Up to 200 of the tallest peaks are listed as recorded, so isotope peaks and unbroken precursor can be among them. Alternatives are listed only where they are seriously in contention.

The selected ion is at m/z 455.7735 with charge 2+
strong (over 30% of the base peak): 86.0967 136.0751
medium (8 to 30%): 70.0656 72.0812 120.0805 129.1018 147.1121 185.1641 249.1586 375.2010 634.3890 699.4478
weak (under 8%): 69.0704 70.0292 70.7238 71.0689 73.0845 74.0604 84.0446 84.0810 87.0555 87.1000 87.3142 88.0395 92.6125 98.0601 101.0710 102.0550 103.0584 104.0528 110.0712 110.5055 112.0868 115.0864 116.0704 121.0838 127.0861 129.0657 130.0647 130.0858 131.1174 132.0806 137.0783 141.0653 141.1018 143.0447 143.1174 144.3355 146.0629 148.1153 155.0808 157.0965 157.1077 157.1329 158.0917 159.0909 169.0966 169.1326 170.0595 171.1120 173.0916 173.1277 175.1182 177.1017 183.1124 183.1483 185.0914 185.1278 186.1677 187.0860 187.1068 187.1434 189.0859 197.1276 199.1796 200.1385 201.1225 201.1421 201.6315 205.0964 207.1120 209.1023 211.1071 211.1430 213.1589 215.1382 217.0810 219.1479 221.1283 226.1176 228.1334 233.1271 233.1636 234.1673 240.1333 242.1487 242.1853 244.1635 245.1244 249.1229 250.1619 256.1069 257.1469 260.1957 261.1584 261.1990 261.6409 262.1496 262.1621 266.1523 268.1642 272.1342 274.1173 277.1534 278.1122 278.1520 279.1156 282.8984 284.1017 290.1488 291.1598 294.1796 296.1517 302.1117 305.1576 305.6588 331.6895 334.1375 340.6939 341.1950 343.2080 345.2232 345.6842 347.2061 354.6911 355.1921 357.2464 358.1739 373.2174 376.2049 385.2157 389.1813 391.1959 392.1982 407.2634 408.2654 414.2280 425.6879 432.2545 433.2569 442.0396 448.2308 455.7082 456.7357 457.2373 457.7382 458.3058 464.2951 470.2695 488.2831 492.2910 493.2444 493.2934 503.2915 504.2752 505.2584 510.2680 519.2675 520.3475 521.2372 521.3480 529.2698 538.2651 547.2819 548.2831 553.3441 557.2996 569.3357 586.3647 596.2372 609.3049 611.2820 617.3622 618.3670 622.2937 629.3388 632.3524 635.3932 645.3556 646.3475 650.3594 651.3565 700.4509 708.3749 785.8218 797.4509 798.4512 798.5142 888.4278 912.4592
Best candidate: LYNLFIK
Certainty: 0.99
Lower-ranked matches: none in contention
Modified residues: none
Monoisotopic mass: 909.5324 Da
Bonds covered: 6 of 6
Protein match: Succinate--CoA ligase [ADP-forming] subunit beta, mitochondrial (SUCLA2, A0A671TS27)
Organism: Sparus aurata
Peaks accounted for: [(147.1121, "y1"), (260.1957, "y2"), (407.2634, "y3"), (520.3475, "y4"), (634.3890, "y5"), (797.4509, "y6"), (277.1534, "b2"), (391.1959, "b3"), (504.2752, "b4"), (129.1018, "y1-H2O"), (130.0858, "y1-NH3"), (242.1853, "y2-H2O"), (617.3622, "y5-NH3"), (249.1586, "a2"), (200.1385, "NL-CO internal"), (228.1334, "NL internal"), (233.1636, "LF-CO internal"), (261.1584, "LF internal"), (278.1122, "YN internal"), (375.2010, "NLF internal"), (488.2831, "NLFI internal"), (538.2651, "YNLF internal"), (84.0810, "imm(K-NH3)"), (86.0967, "imm(L/I)"), (87.0555, "imm(N)"), (120.0805, "imm(F)"), (136.0751, "imm(Y)"), (87.1000, "imm(L/I) M+1"), (121.0838, "imm(F) M+1"), (137.0783, "imm(Y) M+1"), (148.1153, "y1 M+1"), (201.1421, "NL-CO internal M+1"), (234.1673, "LF-CO internal M+1"), (250.1619, "a2 M+1"), (261.1990, "y2 M+1"), (279.1156, "YN internal M+1"), (376.2049, "NLF internal M+1"), (392.1982, "b3 M+1"), (408.2654, "y3 M+1"), (521.3480, "y4 M+1"), (618.3670, "y5-NH3 M+1"), (635.3932, "y5 M+1"), (798.4512, "y6 M+1")]
Further peaks fit a co-eluting peptide: LVLQLGLR [z=2] - y1 175.1182, b2 213.1589, y3 345.2232, y4 458.3058, y5 586.3647, y6 699.4478, y7 798.5142

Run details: Organism(s): Sparus aurata. The sample: material: skin mucus; treatment: hypoxia. Proteolytic enzyme: trypsin. Instrument for these spectra: Q Exactive.